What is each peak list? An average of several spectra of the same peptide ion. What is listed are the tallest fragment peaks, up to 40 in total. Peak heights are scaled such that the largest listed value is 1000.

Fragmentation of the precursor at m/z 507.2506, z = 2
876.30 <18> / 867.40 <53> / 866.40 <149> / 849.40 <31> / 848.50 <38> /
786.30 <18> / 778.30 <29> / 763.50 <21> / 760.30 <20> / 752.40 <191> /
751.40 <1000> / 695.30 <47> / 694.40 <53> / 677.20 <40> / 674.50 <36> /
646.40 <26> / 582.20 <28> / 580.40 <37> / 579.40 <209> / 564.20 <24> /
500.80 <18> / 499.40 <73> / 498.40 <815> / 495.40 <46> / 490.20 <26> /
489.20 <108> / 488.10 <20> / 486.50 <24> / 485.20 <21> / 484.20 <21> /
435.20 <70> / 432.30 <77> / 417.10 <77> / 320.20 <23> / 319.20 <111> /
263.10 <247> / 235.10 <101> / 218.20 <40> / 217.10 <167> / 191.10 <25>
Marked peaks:
| m/z | ion |
|---|---|
| 218.20 | y2 |
| 319.20 | y3 |
| 432.30 | y4 |
| 217.10 | y4^2 |
| 579.40 | y5 |
| 694.40 | y6 |
| 751.40 | y7 |
| 866.40 | y8 |
| 263.10 | b2 |
| 435.20 | b4 |
| 582.20 | b5 |
| 695.30 | b6 |
| 867.40 | b8 |
| 848.50 | y8-H2O |
| 417.10 | b4-H2O |
| 564.20 | b5-H2O |
| 778.30 | b7-H2O |
| 235.10 | a2 |
| 498.40 | p-H2O^2 |
| 580.40 | y5 13C |
| 752.40 | y7 13C |
Best candidate: FDGDFLTAK
Confidence: 0.99
Modifications: none
Protein's organism: Schizosaccharomyces pombe

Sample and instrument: Taxonomy: Schizosaccharomyces pombe. These are CID spectra. Fragment masses are of low resolution, good to about 0.5 m/z.